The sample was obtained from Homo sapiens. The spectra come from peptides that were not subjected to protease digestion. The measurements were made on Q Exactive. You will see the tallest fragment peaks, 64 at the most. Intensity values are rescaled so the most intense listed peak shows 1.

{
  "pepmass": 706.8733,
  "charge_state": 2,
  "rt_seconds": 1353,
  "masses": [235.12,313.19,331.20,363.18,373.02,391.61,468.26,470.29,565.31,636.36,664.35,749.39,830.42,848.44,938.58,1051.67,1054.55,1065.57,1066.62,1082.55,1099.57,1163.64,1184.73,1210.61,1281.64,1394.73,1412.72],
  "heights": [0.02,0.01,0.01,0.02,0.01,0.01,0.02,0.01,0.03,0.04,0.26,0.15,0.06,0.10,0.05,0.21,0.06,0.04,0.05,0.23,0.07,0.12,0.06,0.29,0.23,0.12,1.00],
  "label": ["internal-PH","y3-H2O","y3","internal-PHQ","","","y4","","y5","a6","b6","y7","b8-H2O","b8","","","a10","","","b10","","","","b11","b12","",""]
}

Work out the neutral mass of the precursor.
The m/z less the proton mass (1.00728), all multiplied by 2, is 1411.732 Da.

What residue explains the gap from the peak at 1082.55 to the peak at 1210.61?
For a gap of 128.06, the match is glutamine (Q), with residue mass 128.06.

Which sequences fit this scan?
SPRSHVPSPHQAL (confidence 99%)

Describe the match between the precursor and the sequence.
Against the calculated m/z of 706.8733, the error is 0.0 ppm.

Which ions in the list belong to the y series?
y3, y4, y5 and y7.

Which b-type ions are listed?
b6, b8, b10, b11 and b12.